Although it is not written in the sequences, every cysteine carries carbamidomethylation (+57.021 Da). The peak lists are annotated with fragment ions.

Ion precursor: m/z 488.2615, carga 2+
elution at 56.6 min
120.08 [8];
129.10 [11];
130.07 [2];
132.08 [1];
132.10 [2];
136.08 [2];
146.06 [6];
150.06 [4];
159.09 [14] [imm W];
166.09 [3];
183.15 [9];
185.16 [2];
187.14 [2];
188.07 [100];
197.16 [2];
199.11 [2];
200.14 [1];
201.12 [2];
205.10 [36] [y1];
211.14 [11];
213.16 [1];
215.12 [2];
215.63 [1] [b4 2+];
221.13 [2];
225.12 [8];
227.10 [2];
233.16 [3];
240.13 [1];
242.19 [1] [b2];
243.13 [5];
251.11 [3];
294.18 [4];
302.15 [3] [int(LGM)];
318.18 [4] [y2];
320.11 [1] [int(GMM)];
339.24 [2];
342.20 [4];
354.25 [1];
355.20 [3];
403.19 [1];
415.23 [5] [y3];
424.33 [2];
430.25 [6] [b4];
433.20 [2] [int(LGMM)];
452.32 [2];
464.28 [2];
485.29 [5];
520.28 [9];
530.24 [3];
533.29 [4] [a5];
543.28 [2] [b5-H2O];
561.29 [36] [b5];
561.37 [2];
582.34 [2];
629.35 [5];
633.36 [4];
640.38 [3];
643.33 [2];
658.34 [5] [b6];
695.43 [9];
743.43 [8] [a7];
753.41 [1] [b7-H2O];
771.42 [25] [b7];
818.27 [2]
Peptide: KLGMMPLW, firm
Molecular formula: C46H74N10O9S2
Precursor error: +0.3 ppm
Bonds covered: 5 of 7
Protein: Large ribosomal subunit protein uL3m (MRPL3, P09001)
Stretches of unproven order: K1-L2, G3-M4

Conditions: The sample derives from Homo sapiens. Recorded for this sample: strain: HEK 293T; extract: chymotrypsin digest. The protease here was chymotrypsin. Which instrument and fragmentation? Q Exactive and HCD.